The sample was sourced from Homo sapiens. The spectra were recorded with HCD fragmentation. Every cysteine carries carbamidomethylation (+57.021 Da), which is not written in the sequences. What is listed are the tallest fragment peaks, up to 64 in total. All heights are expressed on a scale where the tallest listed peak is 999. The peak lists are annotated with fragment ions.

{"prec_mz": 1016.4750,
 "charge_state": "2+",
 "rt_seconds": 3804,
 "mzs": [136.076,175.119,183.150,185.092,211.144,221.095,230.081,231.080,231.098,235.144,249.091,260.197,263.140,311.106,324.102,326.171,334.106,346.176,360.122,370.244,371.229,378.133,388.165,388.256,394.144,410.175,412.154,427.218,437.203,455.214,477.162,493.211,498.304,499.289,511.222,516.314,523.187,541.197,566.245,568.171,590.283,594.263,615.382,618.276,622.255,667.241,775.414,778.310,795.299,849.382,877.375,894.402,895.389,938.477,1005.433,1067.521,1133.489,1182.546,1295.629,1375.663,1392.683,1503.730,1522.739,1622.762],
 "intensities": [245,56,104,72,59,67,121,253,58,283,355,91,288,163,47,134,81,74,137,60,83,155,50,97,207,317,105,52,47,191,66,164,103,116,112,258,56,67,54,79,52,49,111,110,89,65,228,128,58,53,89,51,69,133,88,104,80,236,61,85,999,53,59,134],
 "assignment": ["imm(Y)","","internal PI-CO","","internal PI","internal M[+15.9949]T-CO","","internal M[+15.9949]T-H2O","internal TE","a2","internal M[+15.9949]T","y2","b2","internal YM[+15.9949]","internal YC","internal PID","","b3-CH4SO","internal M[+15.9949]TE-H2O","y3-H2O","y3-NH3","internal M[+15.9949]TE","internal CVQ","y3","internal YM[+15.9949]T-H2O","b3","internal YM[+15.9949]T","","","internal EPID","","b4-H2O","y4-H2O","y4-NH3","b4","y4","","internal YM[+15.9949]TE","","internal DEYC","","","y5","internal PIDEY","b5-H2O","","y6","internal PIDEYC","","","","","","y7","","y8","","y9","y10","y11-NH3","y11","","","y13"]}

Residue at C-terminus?
It is lysine (K).

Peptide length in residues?
It has 16 residues.

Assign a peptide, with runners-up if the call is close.
VYM[+15.9949]TEPIDEYCVQQLK
Chance of being right: 99%

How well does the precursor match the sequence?
Theoretical m/z 1016.4737; mass error +1.2 ppm.